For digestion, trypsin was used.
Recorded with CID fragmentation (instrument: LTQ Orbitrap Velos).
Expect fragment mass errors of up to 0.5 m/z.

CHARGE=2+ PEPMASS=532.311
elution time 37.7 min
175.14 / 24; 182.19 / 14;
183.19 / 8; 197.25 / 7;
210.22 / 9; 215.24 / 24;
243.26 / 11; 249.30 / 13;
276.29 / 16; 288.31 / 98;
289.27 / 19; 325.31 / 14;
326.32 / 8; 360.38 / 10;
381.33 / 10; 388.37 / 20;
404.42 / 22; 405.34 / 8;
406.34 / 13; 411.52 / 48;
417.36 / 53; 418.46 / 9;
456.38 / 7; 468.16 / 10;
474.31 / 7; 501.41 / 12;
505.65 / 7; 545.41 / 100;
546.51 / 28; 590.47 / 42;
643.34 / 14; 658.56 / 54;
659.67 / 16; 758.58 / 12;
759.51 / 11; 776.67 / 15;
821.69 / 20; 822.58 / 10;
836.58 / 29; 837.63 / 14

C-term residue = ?
R = arginine.

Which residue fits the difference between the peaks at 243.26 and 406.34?
Subtraction gives 163.08, which matches the residue mass of tyrosine (Y) (163.06).

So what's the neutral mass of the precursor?
1062.607 Da [(m/z − 1.00728) × 2].

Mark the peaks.
175.14 -> y1, 288.31 -> y2, 417.36 -> y3, 545.41 -> y4, 658.56 -> y5, 821.69 -> y6, 411.52 -> y6^2, 468.16 -> y7^2, 243.26 -> b2, 406.34 -> b3, 776.67 -> b6, 388.37 -> b3-H2O, 501.41 -> b4-H2O, 758.58 -> b6-H2O, 215.24 -> a2, 418.46 -> y3 13C, 546.51 -> y4 13C, 659.67 -> y5 13C, 822.58 -> y6 13C

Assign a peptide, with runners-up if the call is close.
1) ELYLKELR (confidence 0.99)

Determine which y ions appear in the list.
y1, y2, y3, y4, y5, y6 and y7.

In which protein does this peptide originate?
Cilia and flagella associated protein 144 (CFAP144, A0A4X1W7M4), residues 22 to 29; number of other genes with the same peptide: 2.